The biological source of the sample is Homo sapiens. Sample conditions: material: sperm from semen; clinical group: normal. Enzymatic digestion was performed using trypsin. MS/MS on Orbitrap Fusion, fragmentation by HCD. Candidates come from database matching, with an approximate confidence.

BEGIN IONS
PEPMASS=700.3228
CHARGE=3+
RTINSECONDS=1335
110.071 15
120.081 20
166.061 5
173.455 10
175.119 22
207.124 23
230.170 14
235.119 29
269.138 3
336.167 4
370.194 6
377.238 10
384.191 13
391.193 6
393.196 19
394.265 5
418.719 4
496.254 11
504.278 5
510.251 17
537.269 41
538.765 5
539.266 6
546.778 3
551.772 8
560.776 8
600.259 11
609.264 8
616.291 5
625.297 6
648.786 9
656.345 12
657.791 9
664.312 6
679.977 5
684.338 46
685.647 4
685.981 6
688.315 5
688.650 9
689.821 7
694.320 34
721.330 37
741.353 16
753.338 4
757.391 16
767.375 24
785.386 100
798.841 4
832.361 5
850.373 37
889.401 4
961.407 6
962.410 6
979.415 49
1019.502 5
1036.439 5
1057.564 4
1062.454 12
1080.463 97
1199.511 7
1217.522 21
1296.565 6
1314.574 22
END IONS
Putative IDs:
1) [TMT6plex]-FC[Carbamidomethyl]FTPHTEEGC[Carbamidomethyl]LSER, probability 99%
Share of listed intensity explained: 85%
Bond coverage: 13 of 14
Neutral mass: 2097.947 Da
Order not fixed by the main ion series: S13-E14
Assignments:
110.071	H immonium
120.081	F immonium
175.119	y1
207.124	internal PH-CO
230.170	whole tag
235.119	internal PH
336.167	internal TPH
377.238	b1
391.193	y3
504.278	y4
510.251	b6++
537.269	b2
551.772	b7-H2O++
560.776	b7++
600.259	y10-H2O++
609.264	y10++
616.291	b8-H2O++
625.297	b8++
648.786	y11-H2O++
656.345	a3
657.791	y11++
664.312	y5
684.338	b3
689.821	b9++
694.320	prec-H2O+++
721.330	y6
757.391	a4
767.375	b4-H2O
785.386	b4
832.361	y7-H2O
850.373	y7
889.401	b13-H2O++
961.407	y8-H2O
962.410	y8-H2O isotope
979.415	y8
1019.502	b6
1062.454	y9-H2O
1080.463	y9
1199.511	y10-H2O
1217.522	y10
1296.565	y11-H2O
1314.574	y11